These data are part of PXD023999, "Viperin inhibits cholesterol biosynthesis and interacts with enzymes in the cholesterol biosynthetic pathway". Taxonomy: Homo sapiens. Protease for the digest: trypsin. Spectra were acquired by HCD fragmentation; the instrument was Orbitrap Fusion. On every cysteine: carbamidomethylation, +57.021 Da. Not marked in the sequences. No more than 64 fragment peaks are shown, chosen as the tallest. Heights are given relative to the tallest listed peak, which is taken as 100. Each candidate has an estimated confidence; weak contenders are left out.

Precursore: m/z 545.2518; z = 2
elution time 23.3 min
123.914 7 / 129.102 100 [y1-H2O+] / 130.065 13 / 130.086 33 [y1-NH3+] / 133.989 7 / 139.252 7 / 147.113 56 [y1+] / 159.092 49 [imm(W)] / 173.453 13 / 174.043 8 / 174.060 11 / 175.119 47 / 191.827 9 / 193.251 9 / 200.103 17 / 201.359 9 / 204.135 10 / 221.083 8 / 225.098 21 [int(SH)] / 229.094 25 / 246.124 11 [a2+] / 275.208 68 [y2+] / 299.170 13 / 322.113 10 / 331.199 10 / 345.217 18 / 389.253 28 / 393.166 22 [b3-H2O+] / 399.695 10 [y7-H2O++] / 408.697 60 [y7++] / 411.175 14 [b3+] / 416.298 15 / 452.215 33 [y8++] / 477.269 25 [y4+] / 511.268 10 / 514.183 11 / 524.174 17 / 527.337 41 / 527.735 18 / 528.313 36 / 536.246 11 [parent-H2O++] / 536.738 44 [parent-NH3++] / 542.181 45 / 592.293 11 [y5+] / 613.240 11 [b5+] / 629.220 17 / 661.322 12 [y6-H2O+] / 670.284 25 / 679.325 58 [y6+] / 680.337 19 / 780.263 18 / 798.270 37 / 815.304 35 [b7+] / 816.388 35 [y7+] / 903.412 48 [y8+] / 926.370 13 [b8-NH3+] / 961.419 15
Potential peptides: {"WSHSDSDKK": "99%"}
Modifications: none; Chemical formula: C46H68N14O17; Monoisotopic mass: 1088.4887 Da; Intensity explained: 57%; Precursor neutral mass: 1088.489 Da; Residues whose order the peaks leave open: S6-D7